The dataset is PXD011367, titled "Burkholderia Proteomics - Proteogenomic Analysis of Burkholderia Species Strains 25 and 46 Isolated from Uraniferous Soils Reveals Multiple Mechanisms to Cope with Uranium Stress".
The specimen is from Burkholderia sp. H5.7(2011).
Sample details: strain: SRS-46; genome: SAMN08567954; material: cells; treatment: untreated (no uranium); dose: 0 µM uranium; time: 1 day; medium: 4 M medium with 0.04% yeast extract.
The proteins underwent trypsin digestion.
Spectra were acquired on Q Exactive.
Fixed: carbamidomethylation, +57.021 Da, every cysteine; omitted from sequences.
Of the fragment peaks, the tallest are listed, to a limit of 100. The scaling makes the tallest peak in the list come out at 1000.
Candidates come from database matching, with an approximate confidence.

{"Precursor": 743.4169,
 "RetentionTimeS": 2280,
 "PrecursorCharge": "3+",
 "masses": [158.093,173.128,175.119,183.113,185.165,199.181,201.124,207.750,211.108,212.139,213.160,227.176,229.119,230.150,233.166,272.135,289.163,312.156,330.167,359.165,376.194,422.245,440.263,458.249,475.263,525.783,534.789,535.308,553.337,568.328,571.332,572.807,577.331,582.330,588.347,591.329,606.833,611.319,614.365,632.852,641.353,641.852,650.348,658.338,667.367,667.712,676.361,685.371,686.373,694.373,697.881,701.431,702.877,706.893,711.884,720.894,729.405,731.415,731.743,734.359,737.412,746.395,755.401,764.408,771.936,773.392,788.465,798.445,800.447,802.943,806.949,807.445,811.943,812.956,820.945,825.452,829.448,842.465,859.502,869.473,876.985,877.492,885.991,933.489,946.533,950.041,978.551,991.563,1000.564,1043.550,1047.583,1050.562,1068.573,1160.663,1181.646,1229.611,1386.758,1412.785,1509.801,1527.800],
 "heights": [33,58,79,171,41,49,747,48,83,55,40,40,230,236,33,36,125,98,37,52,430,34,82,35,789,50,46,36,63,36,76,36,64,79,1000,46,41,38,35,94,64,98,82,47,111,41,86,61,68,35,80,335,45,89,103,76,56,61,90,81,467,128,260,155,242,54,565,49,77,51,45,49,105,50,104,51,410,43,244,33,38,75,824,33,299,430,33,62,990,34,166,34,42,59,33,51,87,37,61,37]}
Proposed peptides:
1) EVTKLDRPELTSASIIVSGGR (99%)
Modifications: none
Bond coverage: 17 of 20
Precursor neutral mass: 2227.229 Da
Stretches of unproven order: E1-V2, P8-E9
Peak assignments:
158.093 y1-NH3
175.119 y1
185.165 int(IV-CO)
199.181 int(II-CO)
201.124 a2
211.108 b2-H2O
212.139 int(TK-H2O)
213.160 int(IV)
227.176 int(II)
229.119 b2
230.150 int(TK)
272.135 y3-NH3
289.163 y3
312.156 b3-H2O
330.167 b3
359.165 y4-NH3
376.194 y4
475.263 y5
525.783 b9-H2O²⁺
534.789 b9²⁺
553.337 b5-H2O
582.330 b10-H2O²⁺
588.347 y6
591.329 b10²⁺
632.852 b11-H2O²⁺
641.852 b11²⁺
676.361 b12-H2O²⁺
685.371 b12²⁺
686.373 b6
701.431 y7
711.884 b13-H2O²⁺
720.894 b13²⁺
737.412 p-H2O³⁺
755.401 b14-H2O²⁺
764.408 b14²⁺
771.936 y15²⁺
788.465 y8
811.943 b15-H2O²⁺
820.945 b15²⁺
825.452 b7-NH3
829.448 y16²⁺
842.465 b7
859.502 y9
876.985 y17-H2O²⁺
877.492 b16²⁺
885.991 y17²⁺
946.533 y10
950.041 y18²⁺
991.563 y19-H2O²⁺
1000.564 y19²⁺
1047.583 y11
1050.562 b9-H2O
1068.573 b9
1160.663 y12
1181.646 b10
1386.758 y14
1509.801 b14-H2O
1527.800 b14